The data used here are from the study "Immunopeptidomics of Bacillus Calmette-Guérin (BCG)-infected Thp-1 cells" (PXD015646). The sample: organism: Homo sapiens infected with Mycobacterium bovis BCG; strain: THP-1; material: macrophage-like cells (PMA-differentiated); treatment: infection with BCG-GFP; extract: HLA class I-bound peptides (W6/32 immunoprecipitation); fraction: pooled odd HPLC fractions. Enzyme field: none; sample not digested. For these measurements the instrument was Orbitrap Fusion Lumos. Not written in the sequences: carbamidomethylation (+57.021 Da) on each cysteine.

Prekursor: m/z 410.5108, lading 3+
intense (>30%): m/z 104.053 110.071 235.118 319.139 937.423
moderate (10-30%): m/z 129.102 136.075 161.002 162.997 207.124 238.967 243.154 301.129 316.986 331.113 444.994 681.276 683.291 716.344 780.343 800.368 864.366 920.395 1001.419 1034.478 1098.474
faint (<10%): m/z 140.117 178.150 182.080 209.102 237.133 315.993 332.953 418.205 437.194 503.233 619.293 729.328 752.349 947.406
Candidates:
1. MPHANM(+15.99)NVHY (confident)
Elemental formula: C52H76N16O15S2 | Theoretical neutral mass: 1228.5117 Da | Error: -1.0 ppm | Cleavages seen: 7 of 9 | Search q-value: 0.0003 | Protein: MSL complex subunit 3 (MSL3, Q8N5Y2) | Precursor neutral mass: 1228.511 Da | Residues whose order the peaks leave open: N5-N7
Ions assigned:
- immonium H, 110.071
- y2, 319.139
- internal PH, 235.118
- immonium M, 104.053
- y8-CH4SO, 937.423
- y7, 864.366
- y7-CH4SO, 800.368
- y9-CH4SO, 1034.478
- immonium Y, 136.075
- y8, 1001.419
- y9, 1098.474
- internal PHANM(+15.99)N, 681.276
- internal PH-CO, 207.124
- y2-H2O, 301.129
- y1, 182.080
- y6-CH4SO, 729.328
- internal HA, 209.102
- y3, 418.205
- b4, 437.194
- internal VH, 237.133